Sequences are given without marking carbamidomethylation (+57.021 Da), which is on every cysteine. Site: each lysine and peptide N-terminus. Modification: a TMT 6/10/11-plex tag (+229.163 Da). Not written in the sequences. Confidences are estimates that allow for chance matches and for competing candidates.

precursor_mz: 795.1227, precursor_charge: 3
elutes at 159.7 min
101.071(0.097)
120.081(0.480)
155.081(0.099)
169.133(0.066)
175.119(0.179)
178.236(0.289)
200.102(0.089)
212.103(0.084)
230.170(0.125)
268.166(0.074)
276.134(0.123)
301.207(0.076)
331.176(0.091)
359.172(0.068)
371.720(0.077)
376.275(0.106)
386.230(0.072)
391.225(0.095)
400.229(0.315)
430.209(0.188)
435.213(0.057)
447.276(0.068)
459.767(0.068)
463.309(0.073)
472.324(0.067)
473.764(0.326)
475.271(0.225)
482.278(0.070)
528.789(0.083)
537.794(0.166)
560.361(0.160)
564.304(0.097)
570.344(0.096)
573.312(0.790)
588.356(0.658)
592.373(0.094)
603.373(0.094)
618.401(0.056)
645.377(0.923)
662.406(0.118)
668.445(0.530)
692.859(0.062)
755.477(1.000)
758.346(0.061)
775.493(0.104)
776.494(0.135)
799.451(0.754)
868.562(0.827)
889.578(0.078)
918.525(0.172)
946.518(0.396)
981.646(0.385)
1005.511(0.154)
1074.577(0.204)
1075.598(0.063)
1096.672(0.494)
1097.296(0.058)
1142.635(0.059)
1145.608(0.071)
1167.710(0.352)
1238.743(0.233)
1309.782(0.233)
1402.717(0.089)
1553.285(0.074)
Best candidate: ASSIGPGFQAAADLLSPVALLR
Assignment confidence: near certain, 99%
Alternatives: none close
Molecular formula: C105[13C]4H180N27[15N]O31
Precursor error: -0.5 ppm
Intensity explained: 70%
Backbone bonds with an ion: 16 of 21
What each peak is: y1 175.119 | y4 472.324 | y6 668.445 | y7 755.477 | y8 868.562 | y9 981.646 | y10 1096.672 | y11 1167.710 | y12 1238.743 | y13 1309.782 | b1 301.207 | b3 475.271 | b4 588.356 | b5 645.377 | b7 799.451 | b8 946.518 | b9 1074.577 | b10 1145.608 | b13 1402.717 | b4-H2O 570.344 | a3 447.276 | a4 560.361 | a8 918.525 | internal GP 155.081 | internal QA 200.102 | internal GPG 212.103 | internal IGP 268.166 | internal FQ 276.134 | internal GPGF 359.172 | internal PGFQ 430.209 | imm Q 101.071 | imm F 120.081 | intact tag 230.170

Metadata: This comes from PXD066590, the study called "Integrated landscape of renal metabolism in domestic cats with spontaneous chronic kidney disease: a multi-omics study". Material from Felis catus was analysed. The sample: material: kidney medulla. Enzyme: trypsin. Which instrument? Orbitrap Fusion Lumos.